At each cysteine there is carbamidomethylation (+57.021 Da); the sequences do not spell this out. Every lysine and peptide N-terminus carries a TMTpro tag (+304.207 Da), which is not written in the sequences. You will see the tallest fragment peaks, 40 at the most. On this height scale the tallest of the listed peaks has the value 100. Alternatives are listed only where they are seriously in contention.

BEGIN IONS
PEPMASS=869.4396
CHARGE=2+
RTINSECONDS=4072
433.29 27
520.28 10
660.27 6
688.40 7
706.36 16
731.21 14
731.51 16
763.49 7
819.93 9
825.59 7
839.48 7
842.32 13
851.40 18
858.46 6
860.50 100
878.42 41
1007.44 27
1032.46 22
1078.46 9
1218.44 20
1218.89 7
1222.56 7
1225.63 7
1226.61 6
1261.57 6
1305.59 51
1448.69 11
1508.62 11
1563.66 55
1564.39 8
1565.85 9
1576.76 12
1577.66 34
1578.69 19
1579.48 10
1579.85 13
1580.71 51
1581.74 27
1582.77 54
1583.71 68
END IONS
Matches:
#1 QSWGDEAGSLIDR | 99%
Elemental formula: C68[13C]7H117N19[15N]2O26; Mass error: -0.4 ppm; Backbone bonds with an ion: 10 of 12; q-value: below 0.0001
Assignments:
* 433.29 = b1
* 520.28 = b2
* 660.27 = y6
* 688.40 = b3-H2O
* 706.36 = b3
* 731.51 = y7
* 763.49 = b4
* 842.32 = y8-H2O
* 878.42 = b5
* 1007.44 = b6
* 1032.46 = y10
* 1078.46 = b7
* 1218.44 = y11
* 1222.56 = b9
* 1305.59 = y12
* 1448.69 = b11
* 1563.66 = b12

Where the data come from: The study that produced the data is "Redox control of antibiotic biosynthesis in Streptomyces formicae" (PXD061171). The sample material stems from Streptomyces formicae. The proteins underwent trypsin digestion. Instrument: Orbitrap Eclipse; fragmentation: CID. Fragment m/z values are accurate only to about 0.5.